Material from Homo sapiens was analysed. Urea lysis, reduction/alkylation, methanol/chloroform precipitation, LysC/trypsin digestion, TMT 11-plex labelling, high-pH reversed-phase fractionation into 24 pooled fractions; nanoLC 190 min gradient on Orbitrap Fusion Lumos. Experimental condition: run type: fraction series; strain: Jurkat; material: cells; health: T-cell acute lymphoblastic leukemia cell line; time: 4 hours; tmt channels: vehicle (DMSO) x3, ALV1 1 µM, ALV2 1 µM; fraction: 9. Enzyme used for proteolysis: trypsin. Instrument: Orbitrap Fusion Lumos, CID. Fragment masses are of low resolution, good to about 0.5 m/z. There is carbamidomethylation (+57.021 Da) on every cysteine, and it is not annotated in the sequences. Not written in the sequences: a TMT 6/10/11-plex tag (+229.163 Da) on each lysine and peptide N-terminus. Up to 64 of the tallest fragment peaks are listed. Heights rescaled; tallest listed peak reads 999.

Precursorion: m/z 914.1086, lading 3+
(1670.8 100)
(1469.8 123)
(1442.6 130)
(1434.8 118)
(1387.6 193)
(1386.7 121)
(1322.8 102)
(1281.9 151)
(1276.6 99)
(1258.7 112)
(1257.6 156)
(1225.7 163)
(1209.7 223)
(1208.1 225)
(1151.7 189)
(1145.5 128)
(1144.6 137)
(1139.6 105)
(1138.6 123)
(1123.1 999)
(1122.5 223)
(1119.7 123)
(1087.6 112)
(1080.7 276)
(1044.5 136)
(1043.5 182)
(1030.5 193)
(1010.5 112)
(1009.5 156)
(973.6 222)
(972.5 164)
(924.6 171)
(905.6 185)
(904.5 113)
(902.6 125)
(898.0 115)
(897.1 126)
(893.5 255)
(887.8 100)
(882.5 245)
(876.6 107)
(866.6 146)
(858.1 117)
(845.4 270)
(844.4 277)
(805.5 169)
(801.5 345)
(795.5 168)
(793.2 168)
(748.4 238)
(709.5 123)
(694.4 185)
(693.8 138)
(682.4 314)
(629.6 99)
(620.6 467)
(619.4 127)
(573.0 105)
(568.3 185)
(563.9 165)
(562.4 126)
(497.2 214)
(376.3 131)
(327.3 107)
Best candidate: EEQEVQATLESEEVDLNAGLHGN (firm, 99%)
Calculated monoisotopic mass: 2739.3038 Da | Cleavages seen: 14 of 22 | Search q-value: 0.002 | Protein match: ATP-dependent RNA helicase A (DHX9, Q08211) | Species: Homo sapiens | Specificity: one end was not made by the enzyme
Peak labels:
801.5,b12 2+
682.4,y7
844.4,b5
1122.5,b18 2+
973.6,b15 2+
497.2,y5
568.3,y6
1043.5,b7
795.5,y8
972.5,b6
1257.6,b9
1009.5,y10
866.6,b13 2+
1144.6,b8
1044.5,b7 13C
1138.6,y11
1386.7,b10
1258.7,b9 13C
1010.5,y10 13C
327.3,y3
1139.6,y11 13C
1276.6,b21 2+